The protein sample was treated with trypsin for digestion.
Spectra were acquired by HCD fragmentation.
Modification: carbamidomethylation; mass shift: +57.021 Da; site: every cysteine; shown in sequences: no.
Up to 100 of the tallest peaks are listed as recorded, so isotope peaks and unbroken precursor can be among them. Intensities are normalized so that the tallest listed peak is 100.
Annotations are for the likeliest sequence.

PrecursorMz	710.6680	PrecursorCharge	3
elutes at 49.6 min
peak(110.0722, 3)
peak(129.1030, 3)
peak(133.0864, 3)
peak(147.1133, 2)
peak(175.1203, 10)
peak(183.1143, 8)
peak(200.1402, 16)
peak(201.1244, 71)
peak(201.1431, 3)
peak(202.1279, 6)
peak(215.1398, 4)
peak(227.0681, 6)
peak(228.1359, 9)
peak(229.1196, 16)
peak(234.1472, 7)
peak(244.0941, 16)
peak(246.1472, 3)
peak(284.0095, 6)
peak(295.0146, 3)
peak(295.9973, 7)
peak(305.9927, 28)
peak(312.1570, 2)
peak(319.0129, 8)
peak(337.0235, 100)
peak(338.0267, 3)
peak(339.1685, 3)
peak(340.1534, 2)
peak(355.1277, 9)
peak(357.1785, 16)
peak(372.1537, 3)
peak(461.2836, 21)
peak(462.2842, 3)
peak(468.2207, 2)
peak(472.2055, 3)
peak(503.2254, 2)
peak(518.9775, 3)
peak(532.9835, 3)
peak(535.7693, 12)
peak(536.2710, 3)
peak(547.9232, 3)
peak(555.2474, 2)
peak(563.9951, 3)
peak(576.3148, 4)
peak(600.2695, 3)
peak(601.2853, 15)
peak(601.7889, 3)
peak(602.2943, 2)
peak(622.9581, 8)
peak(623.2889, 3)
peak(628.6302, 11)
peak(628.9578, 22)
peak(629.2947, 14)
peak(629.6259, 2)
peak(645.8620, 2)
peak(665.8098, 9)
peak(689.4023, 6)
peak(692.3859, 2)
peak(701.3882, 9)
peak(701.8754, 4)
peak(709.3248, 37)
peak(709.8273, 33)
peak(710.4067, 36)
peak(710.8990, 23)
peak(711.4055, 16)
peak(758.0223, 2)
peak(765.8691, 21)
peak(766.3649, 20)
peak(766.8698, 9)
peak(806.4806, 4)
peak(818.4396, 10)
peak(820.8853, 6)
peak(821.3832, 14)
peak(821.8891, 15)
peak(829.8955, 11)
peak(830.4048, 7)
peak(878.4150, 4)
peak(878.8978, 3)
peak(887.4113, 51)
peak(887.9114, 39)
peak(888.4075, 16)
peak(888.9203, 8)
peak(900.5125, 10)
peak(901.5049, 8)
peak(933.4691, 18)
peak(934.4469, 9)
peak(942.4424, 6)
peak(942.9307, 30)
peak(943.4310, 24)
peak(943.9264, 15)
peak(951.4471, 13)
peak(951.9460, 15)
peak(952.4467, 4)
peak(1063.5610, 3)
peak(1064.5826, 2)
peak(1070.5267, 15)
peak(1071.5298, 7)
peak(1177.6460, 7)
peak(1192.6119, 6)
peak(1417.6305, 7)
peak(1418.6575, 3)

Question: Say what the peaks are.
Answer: 175.1203 y1 +R | 461.2836 y4 +SAK | 576.3148 y5 +D | 689.4023 y6 +L | 818.4396 y7 +E | 933.4691 y8 +D | 1070.5267 y9 +H | 535.7693 y9++ | 601.2853 y10++ +M | 665.8098 y11++ +E | 1417.6305 y12 +S | 765.8691 y13++ +L | 829.8955 y14++ +Q | 887.4113 y15++ +D | 951.4471 y16++ +Q | 229.1196 b2 +DL | 357.1785 b3 +Q | 472.2055 b4 +D | 600.2695 b5 +Q | 820.8853 y14-H2O++ | 821.3832 y14-NH3++ | 878.4150 y15-H2O++ | 878.8978 y15-NH3++ | 942.4424 y16-H2O++ | 942.9307 y16-NH3++ | 339.1685 b3-H2O | 340.1534 b3-NH3 | 201.1244 a2 | 200.1402 int(AK) | 244.0941 int(QD) | 372.1537 int(QDQ) | 110.0722 immonium H | 201.1431 int(AK) 13C | 202.1279 a2 13C | 462.2842 y4 13C | 536.2710 y9++ 13C | 601.7889 y10++ 13C | 602.2943 y10++ 13C2 | 766.3649 y13++ 13C | 766.8698 y13++ 13C2 | 821.8891 y14-NH3++ 13C | 830.4048 y14++ 13C | 887.9114 y15++ 13C | 888.4075 y15++ 13C2 | 943.4310 y16-NH3++ 13C | 943.9264 y16-NH3++ 13C2 | 951.9460 y16++ 13C | 952.4467 y16++ 13C2 | 1071.5298 y9 13C

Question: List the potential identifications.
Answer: DLQDQLSEMHDELDSAKR
Certainty: confident